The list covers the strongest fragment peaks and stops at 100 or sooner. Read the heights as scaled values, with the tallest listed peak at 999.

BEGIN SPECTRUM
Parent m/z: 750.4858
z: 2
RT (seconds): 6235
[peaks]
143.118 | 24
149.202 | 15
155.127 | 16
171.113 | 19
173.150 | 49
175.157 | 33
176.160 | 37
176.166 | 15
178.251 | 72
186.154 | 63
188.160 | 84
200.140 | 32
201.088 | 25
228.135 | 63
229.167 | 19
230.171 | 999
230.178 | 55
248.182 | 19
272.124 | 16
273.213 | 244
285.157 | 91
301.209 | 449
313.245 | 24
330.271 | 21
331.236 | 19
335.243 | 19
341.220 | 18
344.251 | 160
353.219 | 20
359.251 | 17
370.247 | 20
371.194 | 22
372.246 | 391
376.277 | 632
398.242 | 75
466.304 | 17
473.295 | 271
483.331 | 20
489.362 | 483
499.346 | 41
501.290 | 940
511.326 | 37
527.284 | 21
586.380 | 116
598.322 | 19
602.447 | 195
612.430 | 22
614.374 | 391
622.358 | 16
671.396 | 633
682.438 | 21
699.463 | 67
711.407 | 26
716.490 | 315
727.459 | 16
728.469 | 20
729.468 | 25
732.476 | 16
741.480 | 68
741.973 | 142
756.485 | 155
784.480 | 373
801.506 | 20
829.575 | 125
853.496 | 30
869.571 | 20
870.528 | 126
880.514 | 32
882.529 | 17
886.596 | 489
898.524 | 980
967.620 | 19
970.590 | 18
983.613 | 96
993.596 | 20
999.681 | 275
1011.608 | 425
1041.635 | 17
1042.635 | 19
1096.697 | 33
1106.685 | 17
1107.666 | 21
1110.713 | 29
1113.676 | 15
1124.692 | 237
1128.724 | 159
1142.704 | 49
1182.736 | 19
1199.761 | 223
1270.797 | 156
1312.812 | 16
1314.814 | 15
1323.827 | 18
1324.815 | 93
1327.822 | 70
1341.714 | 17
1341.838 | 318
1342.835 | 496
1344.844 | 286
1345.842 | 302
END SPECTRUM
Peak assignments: 143.12 is LG-CO internal | 171.11 is LG internal | 200.14 is LN-CO internal | 201.09 is AE internal | 228.14 is LN internal | 230.17 is tag ion | 273.21 is a1 | 285.16 is GLN internal | 301.21 is b1 | 341.22 is LNI internal | 344.25 is a2 | 359.25 is y1-NH3 | 371.19 is AELG internal | 372.25 is b2 | 376.28 is y1 | 398.24 is LGLN internal | 473.30 is a3 | 489.36 is y2 | 501.29 is b3 | 586.38 is a4 | 602.45 is y3 | 614.37 is b4 | 671.40 is b5 | 699.46 is y4-NH3 | 716.49 is y4 | 741.48 is parent-H2O^2 | 741.97 is parent-NH3^2 | 756.49 is a6 | 784.48 is b6 | 829.58 is y5 | 869.57 is y6-NH3 | 870.53 is a7 | 880.51 is b7-H2O | 886.60 is y6 | 898.52 is b7 | 983.61 is a8 | 993.60 is b8-H2O | 999.68 is y7 | 1011.61 is b8 | 1096.70 is a9 | 1106.69 is b9-H2O | 1107.67 is b9-NH3 | 1110.71 is y8-H2O | 1124.69 is b9 | 1128.72 is y8 | 1182.74 is y9-NH3 | 1199.76 is y9
Best match: (+229.16)-AAELGLNILK(+229.16) (0.99)
PTMs: a TMT 6/10/11-plex tag on the N-terminus and a TMT 6/10/11-plex tag on K10
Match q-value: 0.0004
Taxon: Desulfitobacterium hafniense
Measured neutral mass: 1498.957 Da

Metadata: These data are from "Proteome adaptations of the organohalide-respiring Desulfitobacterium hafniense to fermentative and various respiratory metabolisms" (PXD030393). Sampled organism(s): Desulfitobacterium hafniense DCB-2. Recorded for this sample: strain: DCB-2; material: cells; extract: OFF-Gel peptide fraction; fraction: 06. The digesting enzyme was trypsin. Spectra were recorded on Orbitrap Fusion Lumos using HCD fragmentation.